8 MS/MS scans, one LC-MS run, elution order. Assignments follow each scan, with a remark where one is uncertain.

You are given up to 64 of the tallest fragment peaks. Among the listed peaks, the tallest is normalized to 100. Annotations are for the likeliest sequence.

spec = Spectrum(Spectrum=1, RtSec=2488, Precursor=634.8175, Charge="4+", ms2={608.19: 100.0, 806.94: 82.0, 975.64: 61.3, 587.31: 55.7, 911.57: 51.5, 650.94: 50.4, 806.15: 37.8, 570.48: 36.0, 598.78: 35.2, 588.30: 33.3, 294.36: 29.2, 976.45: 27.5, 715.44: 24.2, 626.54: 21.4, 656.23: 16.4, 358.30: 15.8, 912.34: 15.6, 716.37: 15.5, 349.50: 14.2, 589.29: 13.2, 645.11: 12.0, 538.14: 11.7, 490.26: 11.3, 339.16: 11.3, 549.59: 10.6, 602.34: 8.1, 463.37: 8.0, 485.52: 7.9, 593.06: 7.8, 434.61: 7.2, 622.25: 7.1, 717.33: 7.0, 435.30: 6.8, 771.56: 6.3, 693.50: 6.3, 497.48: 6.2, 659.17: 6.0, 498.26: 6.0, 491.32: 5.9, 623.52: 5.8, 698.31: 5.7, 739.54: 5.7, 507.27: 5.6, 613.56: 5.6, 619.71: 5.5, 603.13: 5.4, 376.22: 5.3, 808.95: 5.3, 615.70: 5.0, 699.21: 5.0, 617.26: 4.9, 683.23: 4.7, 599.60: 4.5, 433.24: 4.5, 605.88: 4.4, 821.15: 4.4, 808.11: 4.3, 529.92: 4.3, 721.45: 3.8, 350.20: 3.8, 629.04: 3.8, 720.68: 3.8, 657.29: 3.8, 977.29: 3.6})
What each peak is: y1 +K[+229.1629] 376.22 | y2 +G 433.24 | y3 +G 490.26 | y4 +P 587.31 | y4(2+) 294.36 | y5 +Q 715.44 | y9(2+) 549.59 | b9(2+) 656.23 | b12(2+) +EGN[+0.9840] 806.15 | b14(2+) +PI 911.57 | b15(2+) +Q 975.64
Plausible peptides:
1. [+229.1629]-RC[+57.0215]ESC[+57.0215]APGYEGN[+0.9840]PIQPGGK[+229.1629] (confidence 55%)
2. [+229.1629]-R[+0.9840]C[+57.0215]ESC[+57.0215]APGYEGNPIQPGGK[+229.1629] (confidence 15%)
3. [+229.1629]-RC[+57.0215]ESC[+57.0215]APGYEGNPIQPGGK[+229.1629] as its M+1 isotope (confidence 10%)
Observed mass: 2535.241 Da

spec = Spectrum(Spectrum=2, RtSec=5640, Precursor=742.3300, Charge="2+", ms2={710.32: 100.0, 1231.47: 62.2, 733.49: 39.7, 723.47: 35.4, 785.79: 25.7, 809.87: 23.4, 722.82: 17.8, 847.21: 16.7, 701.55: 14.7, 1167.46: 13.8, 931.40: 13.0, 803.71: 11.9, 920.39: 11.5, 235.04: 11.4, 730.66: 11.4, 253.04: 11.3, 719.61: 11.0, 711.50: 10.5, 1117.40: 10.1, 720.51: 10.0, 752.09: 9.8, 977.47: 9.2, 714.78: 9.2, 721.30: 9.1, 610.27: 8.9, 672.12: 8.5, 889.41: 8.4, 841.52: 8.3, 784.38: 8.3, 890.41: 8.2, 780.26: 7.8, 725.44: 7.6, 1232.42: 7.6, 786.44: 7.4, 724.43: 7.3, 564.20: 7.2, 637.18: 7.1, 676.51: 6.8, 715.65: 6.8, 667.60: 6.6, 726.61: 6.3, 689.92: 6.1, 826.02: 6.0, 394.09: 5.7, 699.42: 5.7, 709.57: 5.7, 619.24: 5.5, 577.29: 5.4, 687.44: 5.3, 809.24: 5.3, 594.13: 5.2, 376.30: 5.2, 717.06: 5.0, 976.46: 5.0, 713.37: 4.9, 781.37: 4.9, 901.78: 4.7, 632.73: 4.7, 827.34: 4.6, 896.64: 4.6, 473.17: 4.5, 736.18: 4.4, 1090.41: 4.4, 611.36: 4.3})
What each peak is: y2 +PH 253.04 | y6 847.21 | y7 +E 976.46 | b3 +[+229.1629]-DYE 637.18 | b4 +F 784.38 | b5 +M[+15.9949] 931.40 | b6 +W 1117.40 | b7 +N 1231.47 | y2-18 235.04 | b3-18 619.24 | precursor-18(2+) 733.49 | b7 13C 1232.42
Plausible peptides:
1. [+229.1629]-DYEFM[+15.9949]WNPH (confidence 99%)
From protein: Creatine kinase B-type (CKB, P12277)
Observed mass: 1482.645 Da

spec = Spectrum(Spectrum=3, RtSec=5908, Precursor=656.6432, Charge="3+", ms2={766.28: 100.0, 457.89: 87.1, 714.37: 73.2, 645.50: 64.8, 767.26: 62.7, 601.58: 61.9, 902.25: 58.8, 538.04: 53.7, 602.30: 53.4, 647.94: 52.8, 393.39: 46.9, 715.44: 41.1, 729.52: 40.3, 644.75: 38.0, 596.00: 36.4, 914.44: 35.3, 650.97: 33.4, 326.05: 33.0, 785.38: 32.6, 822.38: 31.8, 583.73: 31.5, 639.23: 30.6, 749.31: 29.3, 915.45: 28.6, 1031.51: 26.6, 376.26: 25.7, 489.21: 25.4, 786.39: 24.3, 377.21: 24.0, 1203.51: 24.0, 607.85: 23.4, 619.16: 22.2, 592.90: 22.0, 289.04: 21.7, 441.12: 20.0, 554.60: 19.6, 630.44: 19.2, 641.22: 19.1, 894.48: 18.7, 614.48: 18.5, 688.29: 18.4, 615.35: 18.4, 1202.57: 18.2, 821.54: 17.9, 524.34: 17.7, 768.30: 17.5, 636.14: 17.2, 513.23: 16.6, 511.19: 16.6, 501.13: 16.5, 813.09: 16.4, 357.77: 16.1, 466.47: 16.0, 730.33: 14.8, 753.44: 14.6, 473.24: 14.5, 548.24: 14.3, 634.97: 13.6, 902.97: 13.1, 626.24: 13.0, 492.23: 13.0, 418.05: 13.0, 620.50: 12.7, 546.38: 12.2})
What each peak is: y2 +C[+57.0215]F 326.05 | y4 +GQ 511.19 | y7 +PGT 766.28 | b3 +[+229.1629]-GTL 501.13 | b6 +GGV 714.37 | b7 +A 785.38 | b8 +E 914.44 | b8(2+) 457.89 | b9(2+) +C[+57.0215] 538.04 | b10 +Q 1202.57 | b10(2+) 601.58 | b13(2+) +PGT 729.52 | b15(2+) +GQ 822.38 | b16(2+) +C[+57.0215] 902.25 | b10-18(2+) 592.90 | a3 473.24 | b6 13C 715.44 | y7 13C 767.26
Plausible peptides:
1. [+229.1629]-GTLGGVAEC[+57.0215]QPGTGQC[+57.0215]F (confidence 99%)
From protein: Laminin subunit alpha-5 (LAMA5, O15230)
Observed mass: 1966.908 Da

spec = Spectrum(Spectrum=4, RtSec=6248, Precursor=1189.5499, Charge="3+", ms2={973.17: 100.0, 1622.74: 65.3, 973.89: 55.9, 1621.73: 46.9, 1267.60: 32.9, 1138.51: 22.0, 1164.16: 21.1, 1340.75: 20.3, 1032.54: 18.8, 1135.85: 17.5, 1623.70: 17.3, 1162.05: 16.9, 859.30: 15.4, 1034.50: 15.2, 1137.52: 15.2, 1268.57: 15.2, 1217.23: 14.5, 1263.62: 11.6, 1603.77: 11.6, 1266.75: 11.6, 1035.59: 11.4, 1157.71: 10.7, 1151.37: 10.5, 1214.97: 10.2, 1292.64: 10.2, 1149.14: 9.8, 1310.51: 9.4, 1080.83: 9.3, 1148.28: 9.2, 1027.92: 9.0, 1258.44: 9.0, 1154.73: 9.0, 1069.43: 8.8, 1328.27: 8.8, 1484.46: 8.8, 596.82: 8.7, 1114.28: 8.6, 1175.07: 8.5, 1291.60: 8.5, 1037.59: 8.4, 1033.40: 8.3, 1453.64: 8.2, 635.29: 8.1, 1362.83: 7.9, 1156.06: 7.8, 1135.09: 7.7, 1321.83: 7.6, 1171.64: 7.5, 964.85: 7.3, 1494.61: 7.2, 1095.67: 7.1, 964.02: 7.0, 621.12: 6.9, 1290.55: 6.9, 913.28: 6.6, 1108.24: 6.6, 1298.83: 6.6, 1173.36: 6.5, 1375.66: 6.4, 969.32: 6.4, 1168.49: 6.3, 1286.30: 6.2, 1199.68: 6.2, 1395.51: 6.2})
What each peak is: y4 635.29 | y8 1032.54 | y9(2+) +C[+57.0215] 596.82 | y13(2+) 859.30 | y15(2+) +PM 973.17 | y17(2+) +SQ 1080.83 | y20(2+) +QED 1266.75 | b3 +[+229.1629]-VYE 621.12 | b7 1034.50 | b9 +QE 1291.60 | b12 +DSQ 1621.73 | b19(2+) 1267.60 | y11-18 1375.66 | y15-18(2+) 964.02 | y16-18(2+) 1027.92 | b12-18 1603.77 | a9 1263.62 | y8 13C 1033.40 | b7 13C 1035.59
Plausible peptides:
1. [+229.1629]-VYELSNVQEDSQPMC[+57.0215]YSNC[+57.0215]PDGQSTAK[+229.1629] as its M+1 isotope (confidence 75%)
2. [+229.1629]-VYELSNVQEDSQPMC[+57.0215]YSN[+0.9840]C[+57.0215]PDGQSTAK[+229.1629] (confidence 10%)
Deamidation and a 13C precursor both add about 1 Da.
From protein: Intercellular adhesion molecule 1 (ICAM1, P05362)
Observed mass: 3565.628 Da (M+1 peak)

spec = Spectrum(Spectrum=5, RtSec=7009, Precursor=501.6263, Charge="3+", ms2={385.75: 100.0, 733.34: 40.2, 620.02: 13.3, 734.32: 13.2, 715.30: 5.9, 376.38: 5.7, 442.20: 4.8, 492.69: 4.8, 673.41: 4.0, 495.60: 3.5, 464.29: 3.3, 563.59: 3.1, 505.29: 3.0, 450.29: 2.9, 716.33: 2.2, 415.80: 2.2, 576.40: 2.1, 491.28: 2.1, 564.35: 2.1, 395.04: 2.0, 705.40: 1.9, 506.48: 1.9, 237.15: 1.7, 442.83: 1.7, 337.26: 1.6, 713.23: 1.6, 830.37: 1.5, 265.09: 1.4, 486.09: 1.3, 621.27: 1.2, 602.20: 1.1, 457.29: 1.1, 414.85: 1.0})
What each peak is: y1 +K[+229.1629] 376.38 | y2 +E 505.29 | y3 +A 576.40 | y4 +P 673.41 | y5(2+) +P 385.75 | y6(2+) +L 442.20 | y8(2+) +EL 563.59 | y9(2+) +I 620.02 | b6 733.34 | b7(2+) +P 415.80 | b8(2+) +P 464.29 | b6-18 715.30 | b6-18 13C 716.33 | b6 13C 734.32
Plausible peptides:
1. TYIELLPPAEK[+229.1629] (confidence 99%)
From protein: Sorbin and SH3 domain-containing protein 1 (SORBS1, Q9BX66)
Observed mass: 1501.857 Da

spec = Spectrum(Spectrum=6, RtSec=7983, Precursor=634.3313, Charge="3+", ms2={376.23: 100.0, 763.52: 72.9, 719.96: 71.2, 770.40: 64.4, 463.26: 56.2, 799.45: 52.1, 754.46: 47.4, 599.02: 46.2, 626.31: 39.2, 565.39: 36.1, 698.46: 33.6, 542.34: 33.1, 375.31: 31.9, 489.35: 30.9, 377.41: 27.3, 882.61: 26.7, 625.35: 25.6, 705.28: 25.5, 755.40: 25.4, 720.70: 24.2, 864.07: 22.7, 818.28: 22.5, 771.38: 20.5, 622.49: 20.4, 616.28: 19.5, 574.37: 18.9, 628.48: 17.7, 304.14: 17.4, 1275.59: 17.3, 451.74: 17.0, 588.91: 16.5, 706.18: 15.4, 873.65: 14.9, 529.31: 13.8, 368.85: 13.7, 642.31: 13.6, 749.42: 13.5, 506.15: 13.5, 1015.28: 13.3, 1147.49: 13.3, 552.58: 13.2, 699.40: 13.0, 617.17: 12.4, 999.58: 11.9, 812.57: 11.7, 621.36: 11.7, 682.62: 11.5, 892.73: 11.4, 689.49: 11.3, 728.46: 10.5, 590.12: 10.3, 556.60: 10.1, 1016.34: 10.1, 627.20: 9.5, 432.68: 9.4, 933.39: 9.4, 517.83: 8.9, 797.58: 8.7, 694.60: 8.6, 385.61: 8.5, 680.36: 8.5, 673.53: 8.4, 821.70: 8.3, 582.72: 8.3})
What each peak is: y1 +K[+229.1629] 376.23 | y2 +S 463.26 | y3 +Y 626.31 | y4 +Q 754.46 | y7(2+) +DTI 542.34 | y8(2+) +L 599.02 | y11(2+) +GAA 698.46 | y13(2+) +DI 812.57 | b4 506.15 | b7 +GAA 705.28 | b8 +L 818.28 | b9 +D 933.39 | b10(2+) +T 517.83 | b11 +I 1147.49 | b11(2+) 574.37 | b12 +Q 1275.59 | b13(2+) +Y 719.96 | b14(2+) +S 763.52 | b6-18 616.28 | b11-18(2+) 565.39 | precursor-18(3+) 628.48 | y1 13C 377.41 | y3 13C 627.20 | b7 13C 706.18 | y4 13C 755.40
Plausible peptides:
1. NYDIGAALDTIQYSK[+229.1629] (confidence 99%)
From protein: Sequestosome-1 (SQSTM1, Q13501)
Observed mass: 1899.972 Da

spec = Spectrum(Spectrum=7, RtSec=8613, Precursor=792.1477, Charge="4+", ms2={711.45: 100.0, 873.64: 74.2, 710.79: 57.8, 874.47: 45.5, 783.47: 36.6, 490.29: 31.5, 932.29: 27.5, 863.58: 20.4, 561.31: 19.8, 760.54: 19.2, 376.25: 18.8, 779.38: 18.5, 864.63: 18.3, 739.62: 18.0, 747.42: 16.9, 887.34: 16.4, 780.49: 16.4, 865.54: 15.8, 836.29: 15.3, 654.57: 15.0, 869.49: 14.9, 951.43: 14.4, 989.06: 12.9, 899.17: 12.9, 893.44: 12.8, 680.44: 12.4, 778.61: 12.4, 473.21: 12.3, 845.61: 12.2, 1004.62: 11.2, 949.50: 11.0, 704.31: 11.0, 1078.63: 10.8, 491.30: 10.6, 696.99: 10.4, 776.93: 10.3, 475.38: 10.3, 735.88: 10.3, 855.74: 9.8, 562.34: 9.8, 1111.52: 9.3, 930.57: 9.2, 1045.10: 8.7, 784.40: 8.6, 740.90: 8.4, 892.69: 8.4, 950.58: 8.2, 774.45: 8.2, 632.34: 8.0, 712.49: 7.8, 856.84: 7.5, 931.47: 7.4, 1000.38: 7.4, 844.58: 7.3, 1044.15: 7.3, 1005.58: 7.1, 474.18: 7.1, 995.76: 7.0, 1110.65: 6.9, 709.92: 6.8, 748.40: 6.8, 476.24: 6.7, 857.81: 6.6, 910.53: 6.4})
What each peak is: y1 +K[+229.1629] 376.25 | y2 +N 490.29 | y3 +A 561.31 | y4 +A 632.34 | y5 +N[+0.9840] 747.42 | y6 +Y 910.53 | y14(2+) 873.64 | b4 680.44 | b5 +V 779.38 | b7 +GL 949.50 | b8 +E 1078.63 | b11(2+) +DNI 710.79 | b12(2+) +G 739.62 | b17(2+) 1004.62 | y6-17 893.44 | y2 13C 491.30 | y3 13C 562.34 | y5 13C 748.40 | b7 13C 950.58
Plausible peptides:
1. [+229.1629]-GTYEVGLEDNIGSNTEVFTYN[+0.9840]AANK[+229.1629] (confidence 90%)
2. [+229.1629]-GTYEVGLEDNIGSNTEVFTYNAAN[+0.9840]K[+229.1629] (confidence 5%)
Too few site-determining ions to place the modification firmly.
From protein: Nidogen-2 (NID2, Q14112)
Observed mass: 3164.562 Da

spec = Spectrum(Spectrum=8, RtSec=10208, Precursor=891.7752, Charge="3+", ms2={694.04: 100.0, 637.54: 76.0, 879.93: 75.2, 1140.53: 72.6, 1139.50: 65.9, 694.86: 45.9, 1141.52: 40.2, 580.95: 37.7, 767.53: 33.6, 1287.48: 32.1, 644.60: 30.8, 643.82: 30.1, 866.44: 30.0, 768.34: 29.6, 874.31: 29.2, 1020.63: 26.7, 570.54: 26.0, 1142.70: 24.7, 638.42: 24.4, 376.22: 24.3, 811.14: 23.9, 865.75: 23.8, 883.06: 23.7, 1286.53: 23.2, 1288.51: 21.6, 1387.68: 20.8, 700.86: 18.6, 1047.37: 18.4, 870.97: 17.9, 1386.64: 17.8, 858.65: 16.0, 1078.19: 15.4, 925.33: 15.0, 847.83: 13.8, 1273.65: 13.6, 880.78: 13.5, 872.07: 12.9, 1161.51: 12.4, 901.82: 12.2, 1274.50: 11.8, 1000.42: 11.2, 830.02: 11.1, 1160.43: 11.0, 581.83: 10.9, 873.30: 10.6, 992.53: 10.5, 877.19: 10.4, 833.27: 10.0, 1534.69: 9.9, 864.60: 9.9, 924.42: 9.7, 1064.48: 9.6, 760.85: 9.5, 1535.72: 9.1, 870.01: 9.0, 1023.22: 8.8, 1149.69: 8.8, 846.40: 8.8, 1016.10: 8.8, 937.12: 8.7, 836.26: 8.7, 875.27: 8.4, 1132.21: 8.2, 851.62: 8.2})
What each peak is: y1 +K[+229.1629] 376.22 | y7 1139.50 | y8 +F 1286.53 | y8(2+) 643.82 | y12(2+) 870.97 | b8 1047.37 | b9 +L 1160.43 | b9(2+) 580.95 | b10 +I 1273.65 | b10(2+) 637.54 | b11 +I 1386.64 | b11(2+) 694.04 | b12(2+) +F 767.53 | b14-18(2+) 864.60 | b10 13C 1274.50
Plausible peptides:
1. [+229.1629]-TSGNVEDDLIIFPDDC[+57.0215]EFK[+229.1629] as its M+1 isotope (confidence 65%)
Observed mass: 2672.304 Da (M+1 peak)

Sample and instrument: Taxon: Homo sapiens. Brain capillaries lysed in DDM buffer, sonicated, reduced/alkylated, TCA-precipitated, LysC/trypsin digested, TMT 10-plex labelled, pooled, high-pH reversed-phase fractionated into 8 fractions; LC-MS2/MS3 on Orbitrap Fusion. For digestion, trypsin was used. The fragmentation method was CID, and the measurements were made on Orbitrap Fusion. The fragment scans are low resolution (about ±0.5 m/z).